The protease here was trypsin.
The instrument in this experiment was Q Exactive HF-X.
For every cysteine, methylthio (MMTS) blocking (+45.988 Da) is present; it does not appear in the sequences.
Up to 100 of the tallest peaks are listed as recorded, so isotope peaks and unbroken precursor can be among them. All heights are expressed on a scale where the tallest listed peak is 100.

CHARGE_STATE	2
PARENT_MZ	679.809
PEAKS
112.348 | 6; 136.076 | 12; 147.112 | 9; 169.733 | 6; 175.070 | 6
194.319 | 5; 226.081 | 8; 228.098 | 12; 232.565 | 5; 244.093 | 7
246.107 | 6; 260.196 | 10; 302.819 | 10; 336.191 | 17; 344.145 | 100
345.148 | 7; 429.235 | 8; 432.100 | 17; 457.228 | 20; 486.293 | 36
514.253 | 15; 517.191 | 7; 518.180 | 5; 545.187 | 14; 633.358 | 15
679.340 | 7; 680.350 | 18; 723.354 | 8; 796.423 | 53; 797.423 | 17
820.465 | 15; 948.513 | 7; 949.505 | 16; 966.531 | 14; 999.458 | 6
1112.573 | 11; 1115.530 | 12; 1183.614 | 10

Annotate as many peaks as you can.
y1 +K 147.112
y2 +I 260.196
y4 +PE 486.293
y5 +F 633.358
y6 +Y 796.423
y8 +GI 966.531
y9 +C 1115.530
b2 +EN 244.093
y8-18 948.513
y8-17 949.505
b2-18 226.081
b4-18 432.100
b5-18 545.187
imm Y 136.076
y6 isotope 797.423

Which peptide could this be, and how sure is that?
ENCGIYFPEIK (very high, 99%)

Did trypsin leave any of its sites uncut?
None.

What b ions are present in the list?
b2.

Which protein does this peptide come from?
5'-nucleotidase domain-containing protein 1 (NT5DC1, Q5TFE4), residues 177 to 187.

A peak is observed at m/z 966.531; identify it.
Peak at m/z 966.531, assigned y8: the last 8 residues (GIYFPEIK), charge 1+.